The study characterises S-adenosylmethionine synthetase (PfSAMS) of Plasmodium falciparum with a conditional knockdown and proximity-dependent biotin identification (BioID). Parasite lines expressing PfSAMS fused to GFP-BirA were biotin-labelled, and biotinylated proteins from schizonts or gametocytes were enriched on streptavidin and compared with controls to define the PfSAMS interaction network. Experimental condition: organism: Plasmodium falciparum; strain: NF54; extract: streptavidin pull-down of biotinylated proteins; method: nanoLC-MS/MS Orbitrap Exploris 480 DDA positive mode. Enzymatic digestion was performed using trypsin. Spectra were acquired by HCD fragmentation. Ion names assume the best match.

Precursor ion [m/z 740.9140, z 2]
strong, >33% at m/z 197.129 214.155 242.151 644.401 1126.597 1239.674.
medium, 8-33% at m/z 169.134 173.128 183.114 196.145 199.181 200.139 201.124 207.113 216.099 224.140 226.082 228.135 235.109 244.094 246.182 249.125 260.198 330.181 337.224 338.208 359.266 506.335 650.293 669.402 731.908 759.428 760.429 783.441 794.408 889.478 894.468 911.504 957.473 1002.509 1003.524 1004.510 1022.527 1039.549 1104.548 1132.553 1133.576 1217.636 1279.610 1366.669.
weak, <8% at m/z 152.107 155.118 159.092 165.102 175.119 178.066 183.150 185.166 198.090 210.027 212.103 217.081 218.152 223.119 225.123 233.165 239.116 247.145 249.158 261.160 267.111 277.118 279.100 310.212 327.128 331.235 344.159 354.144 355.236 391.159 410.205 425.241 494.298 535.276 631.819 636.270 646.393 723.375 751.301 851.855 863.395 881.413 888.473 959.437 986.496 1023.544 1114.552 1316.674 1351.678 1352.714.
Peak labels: 246.182 [y2 +VK]; 359.266 [y3 +L]; 506.335 [y4 +F]; 669.402 [y5 +Y]; 783.441 [y6 +N]; 911.504 [y7 +Q]; 1039.549 [y8 +Q]; 1126.597 [y9 +S]; 1239.674 [y10 +L]; 242.151 [b2 +QI]; 355.236 [b3 +L]; 894.468 [y7-NH3]; 1022.527 [y8-NH3]; 224.140 [b2-H2O]; 225.123 [b2-NH3]; 337.224 [b3-H2O]; 338.208 [b3-NH3]; 425.241 [b4-NH3]; 794.408 [b7-H2O]; 957.473 [b8-H2O]; 1104.548 [b9-H2O]; 1217.636 [b10-H2O]; 214.155 [a2]; 731.908 [precursor-H2O++]; 198.090 [internal-SQ-H2O]; 216.099 [internal-SQ]; 233.165 [internal-FL-CO]; 261.160 [internal-FL]; 344.159 [internal-SQQ]
Top candidate: QILSQQNYFLVK (confidence 99%)
Chemical formula: C69H109N17O19
Error: +3.3 ppm
Explained intensity: 43%
Cleavages seen: 9 of 11
Observed mass: 1479.813 Da
Probable second peptide in the scan: ISFENEDPSSLLK [z=2] - 201.124 [b2]; 260.198 [y2]; 644.401 [y6]; 759.428 [y7]; 888.473 [y8]; 1002.509 [y9]